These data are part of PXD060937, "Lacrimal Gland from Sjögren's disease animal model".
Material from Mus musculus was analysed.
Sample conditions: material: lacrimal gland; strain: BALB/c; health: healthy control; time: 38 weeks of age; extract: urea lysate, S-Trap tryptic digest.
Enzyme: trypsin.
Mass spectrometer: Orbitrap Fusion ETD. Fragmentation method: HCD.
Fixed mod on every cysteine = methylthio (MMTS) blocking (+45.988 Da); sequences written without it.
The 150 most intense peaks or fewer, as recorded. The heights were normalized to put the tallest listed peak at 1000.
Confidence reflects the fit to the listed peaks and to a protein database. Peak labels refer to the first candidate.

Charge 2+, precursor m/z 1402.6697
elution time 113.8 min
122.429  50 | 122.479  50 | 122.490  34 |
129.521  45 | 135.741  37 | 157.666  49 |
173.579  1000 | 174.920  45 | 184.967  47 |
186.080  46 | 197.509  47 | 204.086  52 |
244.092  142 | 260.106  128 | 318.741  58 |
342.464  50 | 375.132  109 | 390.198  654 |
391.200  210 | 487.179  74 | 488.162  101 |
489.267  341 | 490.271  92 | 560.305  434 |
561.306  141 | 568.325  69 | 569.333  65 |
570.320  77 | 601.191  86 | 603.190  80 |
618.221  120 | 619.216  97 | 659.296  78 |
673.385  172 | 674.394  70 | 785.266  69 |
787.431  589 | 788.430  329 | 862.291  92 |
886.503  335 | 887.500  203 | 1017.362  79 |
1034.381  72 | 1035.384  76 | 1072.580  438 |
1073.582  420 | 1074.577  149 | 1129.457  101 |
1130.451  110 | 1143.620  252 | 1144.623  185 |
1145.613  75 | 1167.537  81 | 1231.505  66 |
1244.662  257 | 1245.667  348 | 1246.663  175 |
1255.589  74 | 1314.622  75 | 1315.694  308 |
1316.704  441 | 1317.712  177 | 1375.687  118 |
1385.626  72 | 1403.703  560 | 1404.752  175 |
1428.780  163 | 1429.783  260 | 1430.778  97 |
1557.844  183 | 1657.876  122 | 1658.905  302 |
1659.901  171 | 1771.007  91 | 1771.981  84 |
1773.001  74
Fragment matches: 244.092 int. QD | 260.106 b2 | 375.132 b3 | 390.198 y4 | 391.200 y4 M+1 | 487.179 int. QDQD | 488.162 int. DQDE | 489.267 y5 | 490.271 y5 M+1 | 560.305 y6 | 561.306 y6 M+1 | 601.191 b5-NH3 | 618.221 b5 | 673.385 y7 | 787.431 y8 | 788.430 y8 M+1 | 862.291 b7 | 886.503 y9 | 887.500 y9 M+1 | 1017.362 b9-NH3 | 1034.381 b9 | 1035.384 b9 M+1 | 1072.580 y10 | 1073.582 y10 M+1 | 1074.577 y10 M+2 | 1129.457 b10-H2O | 1130.451 b10-NH3 | 1143.620 y11 | 1144.623 y11 M+1 | 1244.662 y12 | 1245.667 y12 M+1 | 1246.663 y12 M+2 | 1315.694 y13 | 1316.704 y13 M+1 | 1317.712 y13 M+2 | 1428.780 y14 | 1429.783 y14 M+1 | 1430.778 y14 M+2 | 1657.876 y16 | 1771.007 y17
Peptide: MQDQDEDATLTQLATAWVNLAVGGEK
Est. probability: 0.99
Precursor error: -3.1 ppm; Backbone bonds with an ion: 17 of 25; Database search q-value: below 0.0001; Taxon: Mus musculus; Neutral mass: 2803.325 Da